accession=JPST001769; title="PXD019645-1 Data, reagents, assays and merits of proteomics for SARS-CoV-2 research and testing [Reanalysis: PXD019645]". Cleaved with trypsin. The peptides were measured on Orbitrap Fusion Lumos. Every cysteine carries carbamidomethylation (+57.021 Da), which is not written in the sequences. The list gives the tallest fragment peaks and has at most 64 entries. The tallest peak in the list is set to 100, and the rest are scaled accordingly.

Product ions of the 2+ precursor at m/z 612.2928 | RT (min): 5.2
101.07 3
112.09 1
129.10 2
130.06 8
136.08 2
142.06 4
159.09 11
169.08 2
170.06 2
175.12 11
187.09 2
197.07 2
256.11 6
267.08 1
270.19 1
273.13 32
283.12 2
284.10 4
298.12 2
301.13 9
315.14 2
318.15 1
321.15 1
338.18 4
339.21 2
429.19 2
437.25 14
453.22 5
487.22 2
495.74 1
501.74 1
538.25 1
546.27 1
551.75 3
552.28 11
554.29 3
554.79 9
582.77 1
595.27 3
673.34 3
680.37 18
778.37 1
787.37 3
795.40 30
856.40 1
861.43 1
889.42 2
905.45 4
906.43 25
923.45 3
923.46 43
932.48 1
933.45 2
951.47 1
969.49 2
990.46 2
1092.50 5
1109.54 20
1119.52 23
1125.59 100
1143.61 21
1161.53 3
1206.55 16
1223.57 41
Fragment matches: 175.12 (y1), 338.18 (y2), 437.25 (y3), 552.28 (y4), 680.37 (y5), 795.40 (y6), 923.46 (y7), 1109.54 (y8), 301.13 (b2), 429.19 (b3), 321.15 (y2-NH3), 778.37 (y6-NH3), 905.45 (y7-H2O), 906.43 (y7-NH3), 1092.50 (y8-NH3), 546.27 (y8-H2O^2), 283.12 (b2-H2O), 284.10 (b2-NH3), 273.13 (a2), 1223.57 (p), 315.14 (internal WQ), 101.07 (imm Q), 112.09 (imm R-NH3), 136.08 (imm Y), 159.09 (imm W)
Leading candidate: NWQDKDVYR (very high)
PTMs: none; Mass error: -1.7 ppm; Bonds covered: 8 of 8; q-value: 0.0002; Neutral mass: 1222.571 Da; Residues whose order the peaks leave open: none